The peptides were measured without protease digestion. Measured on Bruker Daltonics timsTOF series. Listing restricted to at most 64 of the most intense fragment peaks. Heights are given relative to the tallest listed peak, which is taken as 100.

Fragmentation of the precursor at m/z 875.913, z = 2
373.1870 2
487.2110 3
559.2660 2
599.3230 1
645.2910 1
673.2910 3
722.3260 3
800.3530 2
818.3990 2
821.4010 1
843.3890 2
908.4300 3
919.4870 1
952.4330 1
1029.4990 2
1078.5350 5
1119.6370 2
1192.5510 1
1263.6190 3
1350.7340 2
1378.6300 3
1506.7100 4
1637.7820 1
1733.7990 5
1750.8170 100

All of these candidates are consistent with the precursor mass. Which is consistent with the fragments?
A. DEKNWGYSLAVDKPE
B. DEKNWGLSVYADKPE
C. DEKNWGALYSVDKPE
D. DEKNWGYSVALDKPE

The answer is B, DEKNWGLSVYADKPE. Matched b and y ion counts: 7 for A, 14 for B, 7 for C and 7 for D.

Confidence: 0.99
Marked peaks:
559.27,y5+
722.33,y6+
821.40,y7+
908.43,y8+
1078.54,y10+
818.40,y14++
487.21,b4+
673.29,b5+
843.39,b7+
1029.50,b9+
1192.55,b10+
1263.62,b11+
1378.63,b12+
1506.71,b13+
645.29,a5+
1750.82,p+